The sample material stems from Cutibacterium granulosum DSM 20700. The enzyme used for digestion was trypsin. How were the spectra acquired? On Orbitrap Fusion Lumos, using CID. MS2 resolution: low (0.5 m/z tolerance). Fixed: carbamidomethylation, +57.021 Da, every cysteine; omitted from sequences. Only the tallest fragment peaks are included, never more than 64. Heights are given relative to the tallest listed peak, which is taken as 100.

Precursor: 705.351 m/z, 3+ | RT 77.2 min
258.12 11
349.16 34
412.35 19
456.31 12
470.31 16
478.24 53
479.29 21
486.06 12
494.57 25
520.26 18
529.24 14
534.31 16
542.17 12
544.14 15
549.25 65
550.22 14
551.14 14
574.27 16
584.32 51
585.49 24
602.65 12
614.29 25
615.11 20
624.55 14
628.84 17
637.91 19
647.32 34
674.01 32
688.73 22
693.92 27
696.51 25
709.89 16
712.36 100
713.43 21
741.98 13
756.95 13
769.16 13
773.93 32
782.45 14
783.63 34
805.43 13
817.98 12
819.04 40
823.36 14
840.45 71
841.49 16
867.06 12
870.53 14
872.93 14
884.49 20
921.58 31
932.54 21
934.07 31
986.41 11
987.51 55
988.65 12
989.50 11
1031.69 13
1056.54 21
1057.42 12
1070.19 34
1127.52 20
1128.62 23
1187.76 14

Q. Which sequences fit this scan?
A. WKVDDLLDAAFQYAETTK - almost certain, 99%

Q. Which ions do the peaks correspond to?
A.
y3: 349.16
y4: 478.24
y4 13C: 479.29
b4: 529.24
y5: 549.25
y5 13C: 550.22
b11-H2O++: 628.84
b11++: 637.91
y6: 712.36
y6 13C: 713.43
b13++: 783.63
b14++: 819.04
y7-NH3: 823.36
y7: 840.45
y7 13C: 841.49
b7: 870.53
b16++: 934.07
y8: 987.51
y8 13C: 988.65
b9: 1056.54
b9 13C: 1057.42
b10: 1127.52